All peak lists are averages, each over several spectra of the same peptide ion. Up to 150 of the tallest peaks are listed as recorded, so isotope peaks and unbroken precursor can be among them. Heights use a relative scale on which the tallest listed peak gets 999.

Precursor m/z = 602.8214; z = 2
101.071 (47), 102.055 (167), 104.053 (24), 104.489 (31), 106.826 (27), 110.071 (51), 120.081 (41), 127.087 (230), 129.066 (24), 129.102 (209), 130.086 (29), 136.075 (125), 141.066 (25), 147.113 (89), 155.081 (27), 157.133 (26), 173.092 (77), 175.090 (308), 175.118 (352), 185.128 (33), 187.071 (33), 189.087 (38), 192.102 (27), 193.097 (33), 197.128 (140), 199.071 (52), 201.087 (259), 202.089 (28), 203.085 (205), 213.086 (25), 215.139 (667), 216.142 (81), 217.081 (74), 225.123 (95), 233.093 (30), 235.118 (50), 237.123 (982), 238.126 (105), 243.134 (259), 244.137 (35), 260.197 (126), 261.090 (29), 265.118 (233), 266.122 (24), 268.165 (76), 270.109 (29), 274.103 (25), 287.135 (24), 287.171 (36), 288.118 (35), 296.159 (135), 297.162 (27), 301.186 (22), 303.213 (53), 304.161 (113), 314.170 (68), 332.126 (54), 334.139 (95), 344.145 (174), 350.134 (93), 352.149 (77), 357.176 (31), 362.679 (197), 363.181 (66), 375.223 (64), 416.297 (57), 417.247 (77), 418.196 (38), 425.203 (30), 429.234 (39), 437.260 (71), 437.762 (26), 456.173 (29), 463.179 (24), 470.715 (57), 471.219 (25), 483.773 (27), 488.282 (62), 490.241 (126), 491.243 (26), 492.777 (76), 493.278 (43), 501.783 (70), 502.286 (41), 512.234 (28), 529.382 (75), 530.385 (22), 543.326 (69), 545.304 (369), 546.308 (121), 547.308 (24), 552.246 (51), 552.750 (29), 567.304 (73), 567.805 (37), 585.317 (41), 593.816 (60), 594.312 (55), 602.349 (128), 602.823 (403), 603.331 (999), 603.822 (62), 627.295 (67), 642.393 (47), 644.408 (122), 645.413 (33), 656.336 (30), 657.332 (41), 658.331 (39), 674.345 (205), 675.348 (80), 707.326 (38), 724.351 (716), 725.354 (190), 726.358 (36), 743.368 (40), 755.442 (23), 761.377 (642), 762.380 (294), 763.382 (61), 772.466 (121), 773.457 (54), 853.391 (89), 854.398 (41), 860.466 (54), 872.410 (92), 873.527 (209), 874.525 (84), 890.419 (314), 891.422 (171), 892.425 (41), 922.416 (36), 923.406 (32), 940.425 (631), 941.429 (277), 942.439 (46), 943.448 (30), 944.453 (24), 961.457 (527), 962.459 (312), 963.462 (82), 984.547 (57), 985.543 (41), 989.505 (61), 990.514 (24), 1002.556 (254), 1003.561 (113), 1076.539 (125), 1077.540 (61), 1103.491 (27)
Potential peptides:
* AMETQDIIKR 99%
Mods: none
Share of listed intensity explained: 18%
Bond coverage: 9 of 9
From protein: Formate dehydrogenase, nitrate-inducible, iron-sulfur subunit (fdnH, P0AAJ3)
Stretches of unproven order: none
Fragment annotation:
- y1, 175.118
- y2, 303.213
- y3, 416.297
- y4, 529.382
- y5, 644.408
- y6, 772.466
- y7^2, 437.260
- y8, 1002.556
- y8^2, 501.783
- y9^2, 567.304
- b2, 203.085
- b3, 332.126
- y6-NH3, 755.442
- y8-H2O, 984.547
- y8-H2O^2, 492.777
- a2, 175.090
- prec-H2O^2, 593.816
- prec^2, 602.823
- imm. Q, 101.071
- imm. E, 102.055
- imm. M, 104.053
- y7^2 iso1, 437.762
- y8-H2O^2 iso1, 493.278
- y8^2 iso1, 502.286
- y4 iso1, 530.385
- y9^2 iso1, 567.805
- prec-H2O^2 iso1, 594.312
- y5 iso1, 645.413
- y6 iso1, 773.457
- y8-H2O iso1, 985.543
- y8 iso1, 1003.561

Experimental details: organism=Escherichia coli. Precursor fragmentation: HCD.